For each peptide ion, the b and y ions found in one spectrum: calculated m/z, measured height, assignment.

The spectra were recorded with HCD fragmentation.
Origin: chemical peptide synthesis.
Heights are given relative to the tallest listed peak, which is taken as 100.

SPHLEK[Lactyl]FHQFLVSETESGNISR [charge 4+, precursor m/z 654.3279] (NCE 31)
1751.8751: 1 <b(14)>
1436.7321: 2 <b(11)>
1323.6481: 1 <b(10)>
1220.5927: 3 <b(21)++>
1215.6061: 2 <y(20)++>
1176.5796: 2 <b(9)>
1079.4963: 2 <y(10)>
1063.5131: 1 <b(18)++>
991.4863: 1 <b(16)++>
926.9650: 5 <b(15)++>
925.9552: 2 <y(16)++>
911.4622: 1 <b(7)>
876.4412: 2 <b(14)++>
863.4218: 14 <y(8)>
852.4210: 2 <y(15)++>
811.9199: 11 <b(13)++>
768.4039: 32 <b(12)++>
762.3741: 28 <y(7)>
727.3588: 1 <y(18)+++>
719.8622: 23 <y(13)++>
718.8697: 28 <b(11)++>
662.3276: 30 <b(10)++>
646.3281: 5 <y(12)++>
633.3315: 100 <y(6)>
617.6392: 3 <y(16)+++>
589.7860: 1 <y(11)++>
588.7935: 11 <b(9)++>
564.2776: 5 <b(5)>
546.2994: 50 <y(5)>
541.6157: 1 <b(13)+++>
540.2518: 1 <y(10)++>
524.7642: 7 <b(8)++>
489.2780: 12 <y(4)>
435.2350: 4 <b(4)>
432.2145: 4 <y(8)++>
375.2350: 10 <y(3)>
322.1510: 15 <b(3)>
317.1694: 3 <y(6)++>
262.1510: 28 <y(2)>
188.1212: 1 <y(3)++>
185.0921: 12 <b(2)>
175.1190: 15 <y(1)>

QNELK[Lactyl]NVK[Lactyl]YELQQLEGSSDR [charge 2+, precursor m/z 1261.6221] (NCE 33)
1837.8927: 35 <y(15)>
1723.8497: 23 <y(14)>
1624.7812: 93 <y(13)>
1424.6652: 67 <y(12)>
1261.6019: 100 <y(11)>
1132.5593: 44 <y(10)>
1019.4752: 28 <y(9)>
891.4166: 32 <y(8)>
763.3581: 34 <y(7)>
650.2740: 41 <y(6)>
521.2314: 54 <y(5)>
485.2354: 19 <b(4)>
372.1514: 23 <b(3)>
243.1088: 24 <b(2)>
175.1190: 71 <y(1)>

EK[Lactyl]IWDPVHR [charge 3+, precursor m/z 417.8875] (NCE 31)
841.4091: 2 <b(6)>
809.4053: 12 <y(6)>
744.3563: 8 <b(5)>
629.3293: 4 <b(4)>
623.3260: 44 <y(5)>
561.8063: 2 <y(8)++>
539.2719: 3 <b(8)++>
508.2990: 100 <y(4)>
461.7483: 5 <y(7)++>
443.2500: 10 <b(3)>
411.2463: 31 <y(3)>
405.2063: 17 <y(6)++>
330.1660: 25 <b(2)>
315.1683: 3 <b(4)++>
254.6532: 88 <y(4)++>
222.1286: 5 <b(3)++>
206.1268: 1 <y(3)++>
175.1190: 54 <y(1)>
156.5926: 6 <y(2)++>

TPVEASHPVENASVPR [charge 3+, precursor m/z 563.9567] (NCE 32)
1263.6440: 3 <y(12)>
1192.6069: 3 <y(11)>
1161.5535: 1 <b(11)>
1105.5748: 3 <y(10)>
968.5160: 36 <y(9)>
871.4632: 4 <y(8)>
819.3995: 1 <b(8)>
794.9075: 4 <y(15)++>
772.3948: 31 <y(7)>
746.3812: 35 <y(14)++>
722.3468: 6 <b(7)>
696.8469: 24 <y(13)++>
660.3149: 2 <b(13)++>
643.3522: 12 <y(6)>
632.3256: 16 <y(12)++>
585.2878: 3 <b(6)>
581.2804: 8 <b(11)++>
553.2911: 6 <y(10)++>
529.3093: 3 <y(5)>
498.2558: 3 <b(5)>
484.7616: 5 <y(9)++>
459.7376: 1 <b(9)++>
458.2722: 14 <y(4)>
410.2034: 4 <b(8)++>
371.2401: 1 <y(3)>
298.1761: 2 <b(3)>
272.1717: 10 <y(2)>
199.1077: 16 <b(2)>
175.1190: 100 <y(1)>

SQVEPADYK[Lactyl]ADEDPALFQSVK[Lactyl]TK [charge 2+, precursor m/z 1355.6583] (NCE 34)
1620.8115: 18 <y(14)>
1549.7744: 17 <y(13)>
1190.6780: 45 <y(10)>
909.5040: 34 <y(7)>
762.4356: 15 <y(6)>
634.3770: 36 <y(5)>
448.2766: 37 <y(3)>
315.1663: 46 <b(3)>
248.1605: 18 <y(2)>
216.0979: 100 <b(2)>

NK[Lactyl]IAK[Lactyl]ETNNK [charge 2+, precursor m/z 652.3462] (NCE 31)
1189.6423: 1 <y(9)>
989.5262: 46 <y(8)>
929.4938: 3 <b(7)>
876.4421: 51 <y(7)>
828.4462: 1 <b(6)>
805.4050: 13 <y(6)>
699.4036: 1 <b(5)>
605.2889: 14 <y(5)>
595.3248: 2 <y(9)++>
499.2875: 5 <b(4)>
495.2667: 7 <y(8)++>
476.2463: 14 <y(4)>
428.2504: 18 <b(3)>
414.7267: 1 <b(6)++>
403.2061: 10 <y(6)++>
375.1987: 7 <y(3)>
315.1663: 100 <b(2)>
261.1557: 7 <y(2)>
147.1128: 24 <y(1)>

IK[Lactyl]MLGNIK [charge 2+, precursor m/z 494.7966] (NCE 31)
875.5019: 50 <y(7)>
842.4804: 1 <b(7)>
729.3964: 11 <b(6)>
675.3858: 100 <y(6)>
615.3535: 4 <b(5)>
558.3320: 3 <b(4)>
544.3453: 35 <y(5)>
445.2479: 20 <b(3)>
438.2546: 20 <y(7)++>
431.2613: 21 <y(4)>
314.2074: 52 <b(2)>
260.1969: 9 <y(2)>
216.1343: 3 <y(4)++>
147.1128: 33 <y(1)>

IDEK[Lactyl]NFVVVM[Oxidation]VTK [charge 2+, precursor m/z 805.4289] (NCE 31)
1496.7665: 11 <y(12)>
1381.7396: 6 <y(11)>
1252.6970: 14 <y(10)>
1052.5809: 55 <y(9)>
938.5380: 47 <y(8)>
918.4567: 3 <b(7)>
819.3883: 22 <b(6)>
791.4695: 60 <y(7)>
692.4011: 42 <y(6)>
672.3199: 8 <b(5)>
632.3181: 6 <b(10)++>
626.8521: 12 <y(10)++>
593.3327: 49 <y(5)>
558.2770: 22 <b(4)>
526.7941: 2 <y(9)++>
494.2643: 58 <y(4)>
358.1609: 32 <b(3)>
347.2289: 31 <y(3)>
248.1605: 43 <y(2)>
229.1183: 100 <b(2)>
147.1128: 62 <y(1)>

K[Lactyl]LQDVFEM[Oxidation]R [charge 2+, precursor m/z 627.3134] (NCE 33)
1053.5034: 32 <y(8)>
940.4193: 100 <y(7)>
812.3607: 52 <y(6)>
697.3338: 31 <y(5)>
656.3614: 3 <b(5)>
598.2654: 42 <y(4)>
557.2930: 12 <b(4)>
540.2575: 1 <b(8)++>
451.1969: 14 <y(3)>
442.2660: 25 <b(3)>
322.1544: 22 <y(2)>
314.2074: 45 <b(2)>
299.6363: 1 <y(4)++>
175.1190: 33 <y(1)>

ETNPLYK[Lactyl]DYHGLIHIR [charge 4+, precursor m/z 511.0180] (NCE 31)
1323.7168: 1 <y(10)>
1123.6007: 4 <y(9)>
1033.4836: 2 <b(8)>
1008.5737: 2 <y(8)>
848.9621: 5 <y(13)++>
845.5104: 11 <y(7)>
800.4357: 31 <y(12)++>
752.3594: 1 <b(12)++>
743.8937: 100 <y(11)++>
718.3406: 3 <b(6)>
708.4515: 49 <y(6)>
662.3621: 55 <y(10)++>
651.4301: 8 <y(5)>
566.3105: 76 <y(13)+++>
562.3040: 31 <y(9)++>
555.2773: 1 <b(5)>
538.3460: 30 <y(4)>
533.9596: 11 <y(12)+++>
504.7905: 35 <y(8)++>
496.2649: 59 <y(11)+++>
445.2068: 4 <b(10)+++>
442.1932: 10 <b(4)>
441.9105: 12 <y(10)+++>
425.2619: 36 <y(3)>
423.2589: 21 <y(7)++>
375.2051: 4 <y(9)+++>
354.7294: 10 <y(6)++>
345.1405: 10 <b(3)>
336.8628: 12 <y(8)+++>
288.2030: 23 <y(2)>
282.5083: 5 <y(7)+++>
269.6766: 3 <y(4)++>
231.0975: 32 <b(2)>
213.1346: 24 <y(3)++>
175.1190: 41 <y(1)>

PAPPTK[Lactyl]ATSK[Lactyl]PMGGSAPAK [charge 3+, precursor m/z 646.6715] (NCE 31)
1123.5994: 6 <b(10)>
1015.5241: 4 <y(10)>
923.4833: 6 <b(9)>
885.4587: 8 <y(17)++>
836.4512: 3 <b(8)>
815.4080: 100 <y(9)>
718.3552: 33 <y(8)>
664.3665: 21 <b(6)>
637.8241: 48 <y(13)++>
602.3055: 23 <y(12)++>
587.3148: 57 <y(7)>
530.2933: 12 <y(6)>
386.2398: 13 <y(4)>
363.2027: 8 <b(4)>
332.6869: 11 <b(6)++>
315.2027: 25 <y(3)>
266.1499: 17 <b(3)>
218.1499: 7 <y(2)>
169.0972: 21 <b(2)>
147.1128: 65 <y(1)>

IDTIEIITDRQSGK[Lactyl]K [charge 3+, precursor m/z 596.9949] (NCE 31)
1346.7274: 2 <y(11)>
1217.6848: 1 <y(10)>
1104.6007: 3 <y(9)>
991.5167: 7 <y(8)>
899.5084: 1 <b(8)>
890.4690: 1 <y(7)>
838.4467: 11 <y(14)++>
780.9332: 17 <y(13)++>
775.4421: 2 <y(6)>
730.4094: 8 <y(12)++>
685.3767: 1 <b(6)>
673.8674: 23 <y(11)++>
609.3461: 12 <y(10)++>
572.2926: 2 <b(5)>
552.8040: 6 <y(9)++>
496.2620: 4 <y(8)++>
491.2824: 2 <y(4)>
445.7382: 1 <y(7)++>
443.2500: 1 <b(4)>
404.2504: 2 <y(3)>
388.2247: 2 <y(6)++>
347.2289: 3 <y(2)>
330.1660: 7 <b(3)>
229.1183: 100 <b(2)>
147.1128: 6 <y(1)>

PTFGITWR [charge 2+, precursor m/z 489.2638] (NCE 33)
880.4676: 79 <y(7)>
779.4199: 100 <y(6)>
632.3515: 52 <y(5)>
575.3300: 9 <y(4)>
462.2459: 14 <y(3)>
403.1976: 2 <b(4)>
361.1983: 4 <y(2)>
199.1077: 23 <b(2)>
175.1190: 40 <y(1)>

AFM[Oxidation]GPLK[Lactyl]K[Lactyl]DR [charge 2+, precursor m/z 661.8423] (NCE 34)
1104.5718: 13 <y(8)>
957.5364: 100 <y(7)>
900.5149: 45 <y(6)>
803.4622: 8 <y(5)>
690.3781: 24 <y(4)>
626.3237: 2 <y(9)++>
552.7896: 6 <y(8)++>
490.2620: 28 <y(3)>
479.2718: 7 <y(7)++>
450.7611: 20 <y(6)++>
366.1482: 6 <b(3)>
290.1459: 8 <y(2)>
219.1128: 17 <b(2)>
175.1190: 20 <y(1)>